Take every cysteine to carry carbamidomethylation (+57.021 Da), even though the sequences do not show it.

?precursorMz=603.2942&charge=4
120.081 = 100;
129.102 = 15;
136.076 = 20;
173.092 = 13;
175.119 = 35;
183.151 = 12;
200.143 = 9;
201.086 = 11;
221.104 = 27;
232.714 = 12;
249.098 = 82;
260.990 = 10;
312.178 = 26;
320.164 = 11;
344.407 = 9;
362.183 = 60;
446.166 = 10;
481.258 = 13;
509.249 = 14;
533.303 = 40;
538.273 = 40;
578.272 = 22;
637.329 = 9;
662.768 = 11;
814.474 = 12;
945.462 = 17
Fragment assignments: 120.08 immonium F; 136.08 immonium Y; 175.12 y1+; 221.10 a2+; 249.10 b2+; 312.18 y2+; 362.18 b3+; 481.26 a4+; 509.25 b4+; 538.27 y4+; 578.27 b5-H2O+; 945.46 y7+
Best hit: [-17.0265]-QHLFSIDDEQLRPYFPEHR (high, 90%)
Mods: cyclisation to pyroglutamate on the N-terminus | Error: -1.0 ppm | Bonds covered: 7 of 18 | Protein match: oligopeptidase A (prlC, B4F015) | Protein's organism: Proteus mirabilis | Measured neutral mass: 2409.148 Da | Residues whose order the peaks leave open: Q1-H2, S5-R12, P13-F15, P16-E17

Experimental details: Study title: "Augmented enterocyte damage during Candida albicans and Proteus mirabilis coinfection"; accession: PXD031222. Organisms in this study: Candida albicans and Proteus mirabilis HI4320. Experimental condition: strain: HI4320; medium: KBM cell culture medium; treatment: none (unconditioned medium); time: 5 h. Digest: trypsin. These spectra were measured on Q Exactive HF.